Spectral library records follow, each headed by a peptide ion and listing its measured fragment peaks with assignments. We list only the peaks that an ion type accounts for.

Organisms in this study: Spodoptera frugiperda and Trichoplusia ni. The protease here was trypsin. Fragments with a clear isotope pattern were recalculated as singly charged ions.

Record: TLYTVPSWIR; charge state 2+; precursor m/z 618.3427
<peaks>
136.075 [19] imm. Y
175.118 [7] y1
187.144 [52] a2
215.140 [23] b2
461.241 [5] b4-H2O
658.367 [100] y5
757.435 [7] y6
858.479 [45] y7
1021.548 [74] y8
</peaks>
Assignment confidence: firm

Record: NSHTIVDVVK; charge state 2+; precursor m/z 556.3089
<peaks>
110.072 [90] imm. H
129.102 [62] y1-H2O
130.086 [68] y1-NH3
147.113 [100] y1
246.181 [38] y2
321.130 [11] b3-H2O
339.141 [14] b3
345.250 [19] y3
429.235 [12] TIVD internal
440.188 [18] b4
535.261 [16] b5-H2O
672.431 [13] y6
767.368 [35] b7
773.477 [31] y7
866.443 [13] b8
892.526 [25] y8-H2O
910.534 [22] y8
</peaks>
Assignment confidence: firm

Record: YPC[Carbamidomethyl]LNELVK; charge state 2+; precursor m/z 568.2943
<peaks>
129.102 [7] y1-H2O
130.086 [5] y1-NH3
136.076 [21] imm. Y
147.113 [10] y1
230.094 [2] PC[Carbamidomethyl]-CO internal
233.129 [6] a2
246.180 [5] y2
258.090 [5] PC[Carbamidomethyl] internal
261.122 [2] b2
359.266 [2] y3
371.175 [2] PC[Carbamidomethyl]L internal
421.151 [2] b3
602.354 [5] y5
614.263 [5] PC[Carbamidomethyl]LNE internal
715.444 [11] y6
727.345 [6] PC[Carbamidomethyl]LNEL internal
777.328 [2] b6
875.466 [38] y7
972.519 [100] y8
1135.583 [17] p
</peaks>
Assignment confidence: firm